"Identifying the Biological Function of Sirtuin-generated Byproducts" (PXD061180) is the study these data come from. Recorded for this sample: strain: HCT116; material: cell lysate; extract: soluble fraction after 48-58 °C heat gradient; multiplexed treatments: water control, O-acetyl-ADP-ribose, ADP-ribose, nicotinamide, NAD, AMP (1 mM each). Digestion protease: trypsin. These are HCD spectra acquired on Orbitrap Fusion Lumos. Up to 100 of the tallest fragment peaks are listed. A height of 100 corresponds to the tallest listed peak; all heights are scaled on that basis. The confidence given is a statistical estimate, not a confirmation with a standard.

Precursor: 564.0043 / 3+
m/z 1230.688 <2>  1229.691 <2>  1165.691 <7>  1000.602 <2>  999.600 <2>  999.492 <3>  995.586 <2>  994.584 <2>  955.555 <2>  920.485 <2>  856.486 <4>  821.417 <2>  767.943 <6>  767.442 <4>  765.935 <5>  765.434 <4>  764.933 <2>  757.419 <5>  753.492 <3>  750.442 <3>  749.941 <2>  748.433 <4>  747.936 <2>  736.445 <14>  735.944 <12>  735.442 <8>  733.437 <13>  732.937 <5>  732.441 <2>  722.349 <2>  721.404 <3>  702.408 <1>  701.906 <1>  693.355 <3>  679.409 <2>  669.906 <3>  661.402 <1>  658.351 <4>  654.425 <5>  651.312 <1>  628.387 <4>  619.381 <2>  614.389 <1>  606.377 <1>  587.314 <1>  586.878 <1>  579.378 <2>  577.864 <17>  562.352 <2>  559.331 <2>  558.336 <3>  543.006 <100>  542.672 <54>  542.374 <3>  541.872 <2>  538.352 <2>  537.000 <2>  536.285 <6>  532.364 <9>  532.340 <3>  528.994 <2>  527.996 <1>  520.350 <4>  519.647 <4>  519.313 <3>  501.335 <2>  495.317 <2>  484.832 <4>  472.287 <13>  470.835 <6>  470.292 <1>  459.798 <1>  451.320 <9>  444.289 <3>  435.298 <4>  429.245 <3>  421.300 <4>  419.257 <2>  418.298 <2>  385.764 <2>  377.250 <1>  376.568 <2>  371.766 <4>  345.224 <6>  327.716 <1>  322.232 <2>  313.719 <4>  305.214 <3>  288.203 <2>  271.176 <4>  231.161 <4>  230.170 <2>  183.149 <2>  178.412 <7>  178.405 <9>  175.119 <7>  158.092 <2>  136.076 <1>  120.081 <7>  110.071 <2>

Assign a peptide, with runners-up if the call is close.
[+304.2071]-RPIVVVADTM[+15.9949]LR
Confidence: firm
Competing matches: nothing close

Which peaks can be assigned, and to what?
158.092 -> y1-NH3 | 175.119 -> y1 | 231.161 -> b1 2+ | 271.176 -> y2-NH3 | 288.203 -> y2 | 305.214 -> intact tag | 327.716 -> b3-NH3 2+ | 377.250 -> b4-NH3 2+ | 385.764 -> b4 2+ | 435.298 -> b5 2+ | 472.287 -> y4-CH4SO | 484.832 -> b6 2+ | 520.350 -> b7 2+ | 536.285 -> y4 | 542.672 -> precursor-CH4SO 3+ | 543.006 -> precursor-CH4SO 3+ M+1 | 577.864 -> b8 2+ | 587.314 -> y5-CH4SO | 619.381 -> b9-H2O 2+ | 628.387 -> b9 2+ | 651.312 -> y5 | 654.425 -> b3-NH3 | 658.351 -> y6-CH4SO | 701.906 -> b10 2+ | 702.408 -> b10 2+ M+1 | 722.349 -> y6 | 749.941 -> b11-NH3 2+ | 750.442 -> b11-NH3 2+ M+1 | 753.492 -> b4-NH3 | 757.419 -> y7-CH4SO | 821.417 -> y7 | 856.486 -> y8-CH4SO | 920.485 -> y8 | 955.555 -> y9-CH4SO | 1165.691 -> y11-CH4SO | 1229.691 -> y11 | 1230.688 -> y11 M+1

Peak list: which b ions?
b1, b4, b5, b6, b7, b8, b9 and b10.

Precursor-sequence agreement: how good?
Computed m/z 564.0050, giving -1.3 ppm error.

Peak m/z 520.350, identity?
m/z: 520.350 | Ion: b7 2+ | Description: the first 7 residues (RPIVVVA), charge 2+